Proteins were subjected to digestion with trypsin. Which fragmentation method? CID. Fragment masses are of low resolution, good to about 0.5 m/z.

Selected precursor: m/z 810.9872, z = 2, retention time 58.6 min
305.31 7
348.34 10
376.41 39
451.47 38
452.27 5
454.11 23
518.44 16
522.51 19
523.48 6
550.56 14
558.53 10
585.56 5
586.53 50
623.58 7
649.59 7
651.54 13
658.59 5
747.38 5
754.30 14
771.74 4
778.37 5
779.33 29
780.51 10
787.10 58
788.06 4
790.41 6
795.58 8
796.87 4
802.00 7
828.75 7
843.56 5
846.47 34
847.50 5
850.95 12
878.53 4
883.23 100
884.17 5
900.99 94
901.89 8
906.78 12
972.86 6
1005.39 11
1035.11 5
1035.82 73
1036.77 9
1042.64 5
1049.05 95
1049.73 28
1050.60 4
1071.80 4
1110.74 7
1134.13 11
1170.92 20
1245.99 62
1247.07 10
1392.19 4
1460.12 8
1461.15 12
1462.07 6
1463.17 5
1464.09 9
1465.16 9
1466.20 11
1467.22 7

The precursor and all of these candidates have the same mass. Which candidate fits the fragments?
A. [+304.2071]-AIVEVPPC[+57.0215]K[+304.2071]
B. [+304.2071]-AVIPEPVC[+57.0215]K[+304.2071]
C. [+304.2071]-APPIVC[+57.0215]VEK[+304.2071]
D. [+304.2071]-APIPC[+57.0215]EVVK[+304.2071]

Candidate D, [+304.2071]-APIPC[+57.0215]EVVK[+304.2071].

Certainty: 99%
Peaks accounted for:
mz,ion
348.34,a1
376.41,b1
451.47,y1
452.27,y1 13C
518.44,y6^2
550.56,y2
558.53,a3
586.53,b3
623.58,y8^2
649.59,y3
843.56,b5
1035.82,y6
1036.77,y6 13C
1071.80,b7
1170.92,b8
1245.99,y8
1247.07,y8 13C